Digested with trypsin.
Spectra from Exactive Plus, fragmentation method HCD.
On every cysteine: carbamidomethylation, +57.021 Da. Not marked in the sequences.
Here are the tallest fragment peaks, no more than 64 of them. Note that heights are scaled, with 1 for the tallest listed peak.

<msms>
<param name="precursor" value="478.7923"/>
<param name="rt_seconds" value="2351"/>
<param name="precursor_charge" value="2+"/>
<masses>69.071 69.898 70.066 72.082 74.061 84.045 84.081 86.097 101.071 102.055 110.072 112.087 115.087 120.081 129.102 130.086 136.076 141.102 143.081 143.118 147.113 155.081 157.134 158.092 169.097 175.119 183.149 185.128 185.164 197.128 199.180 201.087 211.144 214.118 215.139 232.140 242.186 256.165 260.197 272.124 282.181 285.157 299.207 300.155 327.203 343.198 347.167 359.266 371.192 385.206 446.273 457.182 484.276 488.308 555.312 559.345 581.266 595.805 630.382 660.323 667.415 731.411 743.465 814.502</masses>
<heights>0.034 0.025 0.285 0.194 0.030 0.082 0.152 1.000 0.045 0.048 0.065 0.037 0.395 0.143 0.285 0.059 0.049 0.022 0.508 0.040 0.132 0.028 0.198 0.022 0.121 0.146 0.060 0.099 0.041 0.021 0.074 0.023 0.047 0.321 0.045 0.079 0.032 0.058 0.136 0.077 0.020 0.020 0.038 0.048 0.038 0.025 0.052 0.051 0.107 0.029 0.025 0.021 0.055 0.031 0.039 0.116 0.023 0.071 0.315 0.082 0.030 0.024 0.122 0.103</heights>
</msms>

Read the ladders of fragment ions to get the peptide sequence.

The precursor appears at m/z 478.7923 with charge 2+; its neutral mass is 955.570 Da.

y ladder (C-terminus first), start = water + proton (19.018):
y1 147.113: +128.095 = K
y2 260.197: +113.084 = L/I
y3 359.266: +99.069 = V
y4 488.308: +129.042 = E
y5 559.345: +71.037 = A
y6 630.382: +71.037 = A
y7 743.465: +113.083 = L/I
y8 814.502: +71.037 = A
MH+ minus the last y ion: 142.08 = a mass that would fit A + A

b ladder (N-terminus first), start = proton (1.007):
b2 143.081: +142.074 = a mass that would fit A + A
b3 214.118: +71.037 = A
b4 327.203: +113.085 = L/I

These singly charged ions give only part of the sequence: [gap 142.074]ALAAEVLK. Read L as L or I.

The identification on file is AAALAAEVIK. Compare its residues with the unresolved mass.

The gap of 142.074 is AA, calculated 142.074.
Calculated mass 955.570 Da; observed 955.570 Da.

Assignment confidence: confident
Labelled peaks: 147.113: y1 +K, 260.197: y2 +I, 359.266: y3 +V, 488.308: y4 +E, 559.345: y5 +A, 630.382: y6 +A, 743.465: y7 +L, 814.502: y8 +A, 143.081: b2 +AA, 214.118: b3 +A, 327.203: b4 +L, 129.102: y1-H2O, 130.086: y1-NH3, 242.186: y2-H2O, 115.087: a2, 299.207: a4, 157.134: internal AL-CO, 185.128: internal AL, 201.087: internal AE, 256.165: internal AAL, 272.124: internal AAE, 300.155: internal AEV, 371.192: internal AAEV, 385.206: internal LAAE, 72.082: imm. V, 84.045: imm. E-H2O, 84.081: imm. K-NH3, 86.097: imm. L/I, 102.055: imm. E